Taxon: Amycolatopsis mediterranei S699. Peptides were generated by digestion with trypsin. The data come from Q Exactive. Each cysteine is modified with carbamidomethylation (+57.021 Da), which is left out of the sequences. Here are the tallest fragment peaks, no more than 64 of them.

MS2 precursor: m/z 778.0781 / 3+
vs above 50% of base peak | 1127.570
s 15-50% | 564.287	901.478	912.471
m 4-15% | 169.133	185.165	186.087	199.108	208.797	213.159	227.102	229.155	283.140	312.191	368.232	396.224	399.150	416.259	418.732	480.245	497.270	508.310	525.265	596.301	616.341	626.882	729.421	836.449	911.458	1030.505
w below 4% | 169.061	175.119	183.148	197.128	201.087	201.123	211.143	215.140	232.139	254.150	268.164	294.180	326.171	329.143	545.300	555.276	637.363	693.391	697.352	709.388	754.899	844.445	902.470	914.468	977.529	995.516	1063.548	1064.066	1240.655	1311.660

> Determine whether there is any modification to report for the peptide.
No, nothing to report.

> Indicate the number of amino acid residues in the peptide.
The peptide has 23 residues.

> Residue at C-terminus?
The residue is arginine (R).

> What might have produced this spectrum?
ANPLTPVAQEALPEGDLAEALGR
Estimated probability: 99%
Alternatives: -

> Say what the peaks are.
169.06 (b2-NH3), 169.13 (internal PV-CO), 175.12 (y1), 183.15 (internal PL-CO), 186.09 (b2), 197.13 (internal PV), 199.11 (internal TP), 201.09 (internal EA), 211.14 (internal PL), 215.14 (internal LT), 227.10 (internal PE), 232.14 (y2), 268.16 (internal PVA), 283.14 (b3), 294.18 (internal PLT-H2O), 312.19 (internal PLT), 329.14 (internal AQE), 396.22 (b4), 399.15 (internal PEGD), 416.26 (y4), 480.25 (b5-NH3), 497.27 (b5), 508.31 (internal PLTPV), 525.27 (internal PVAQE), 545.30 (y5), 555.28 (y11-H2O^2), 564.29 (y11^2), 596.30 (internal PVAQEA), 616.34 (y6), 693.39 (b7), 729.42 (y7), 844.45 (y8), 901.48 (y9), 1030.51 (y10), 1127.57 (y11), 1240.66 (y12)

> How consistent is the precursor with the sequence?
The m/z should be 778.0763 in theory, so the error is +2.3 ppm.

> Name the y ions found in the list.
y1, y2, y4, y5, y6, y7, y8, y9, y10, y11 and y12.

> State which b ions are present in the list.
b2, b3, b4, b5 and b7.

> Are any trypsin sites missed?
No.